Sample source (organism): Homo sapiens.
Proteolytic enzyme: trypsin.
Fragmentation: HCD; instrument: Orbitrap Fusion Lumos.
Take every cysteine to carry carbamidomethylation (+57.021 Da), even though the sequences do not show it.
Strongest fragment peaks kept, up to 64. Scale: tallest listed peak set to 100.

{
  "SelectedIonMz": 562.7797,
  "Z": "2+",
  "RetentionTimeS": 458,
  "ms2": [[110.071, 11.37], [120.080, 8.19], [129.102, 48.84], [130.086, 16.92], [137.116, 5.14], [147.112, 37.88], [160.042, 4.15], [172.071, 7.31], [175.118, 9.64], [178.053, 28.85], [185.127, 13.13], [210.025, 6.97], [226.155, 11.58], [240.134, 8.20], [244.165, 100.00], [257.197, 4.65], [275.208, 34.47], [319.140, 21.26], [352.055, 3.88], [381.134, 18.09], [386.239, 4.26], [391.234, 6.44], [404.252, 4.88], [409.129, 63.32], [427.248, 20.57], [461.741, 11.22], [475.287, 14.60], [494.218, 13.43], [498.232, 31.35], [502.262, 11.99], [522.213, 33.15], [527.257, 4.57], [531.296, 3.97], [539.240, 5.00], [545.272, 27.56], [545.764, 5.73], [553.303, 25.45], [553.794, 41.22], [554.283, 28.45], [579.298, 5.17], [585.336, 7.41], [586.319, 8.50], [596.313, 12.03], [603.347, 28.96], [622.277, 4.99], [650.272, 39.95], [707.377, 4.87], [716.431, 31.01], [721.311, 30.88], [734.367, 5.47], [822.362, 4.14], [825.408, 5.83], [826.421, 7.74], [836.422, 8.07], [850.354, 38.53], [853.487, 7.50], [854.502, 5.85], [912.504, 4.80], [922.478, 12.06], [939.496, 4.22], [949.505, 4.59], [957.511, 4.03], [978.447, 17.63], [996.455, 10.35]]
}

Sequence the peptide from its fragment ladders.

The precursor at m/z 562.7797, charge 2+, has a neutral mass of 1123.545 Da.

From a start of water plus a proton (19.018), the y ions read from the C-terminal end:
y1 147.112: +128.094 = K
y2 275.208: +128.096 = K
y3 404.252: +129.044 = E
y4 475.287: +71.035 = A
y5 603.347: +128.060 = Q
y6 716.431: +113.084 = L/I
y7 853.487: +137.056 = H
Beyond the last y ion, up to the whole peptide (MH+): 271.07 = a stretch of undetermined residues

b ions: N-terminus first, starting mass one proton (1.007):
b(n) 409.129: +408.122 = a stretch of undetermined residues
b(n) 522.213: +113.084 = L/I
b(n) 650.272: +128.059 = Q
b(n) 721.311: +71.039 = A
b(n) 850.354: +129.043 = E
b(n) 978.447: +128.093 = K
Mass difference, last b ion to MH+ minus H2O: 128.09 = K

Result: {271.07}HLQAEKK, incomplete where a mass is shown. Mass does not tell L from I, so L stands for either.

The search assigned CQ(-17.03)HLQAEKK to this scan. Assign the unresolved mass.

- C(+57.02)Q(-17.03): calculated 271.063, observed 271.07
The peptide's calculated mass is 1123.544 Da.

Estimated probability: 0.90
Assigned peaks:
* 110.07 = immonium H
* 129.10 = y(1)-H2O
* 130.09 = y(1)-NH3
* 147.11 = y(1)
* 257.20 = y(2)-H2O
* 275.21 = y(2)
* 381.13 = a(3)
* 386.24 = y(3)-H2O
* 404.25 = y(3)
* 409.13 = b(3)
* 427.25 = y(7)(2+)
* 475.29 = y(4)
* 494.22 = a(4)
* 522.21 = b(4)
* 585.34 = y(5)-H2O
* 586.32 = y(5)-NH3
* 603.35 = y(5)
* 622.28 = a(5)
* 650.27 = b(5)
* 716.43 = y(6)
* 721.31 = b(6)
* 822.36 = a(7)
* 850.35 = b(7)
* 853.49 = y(7)
* 978.45 = b(8)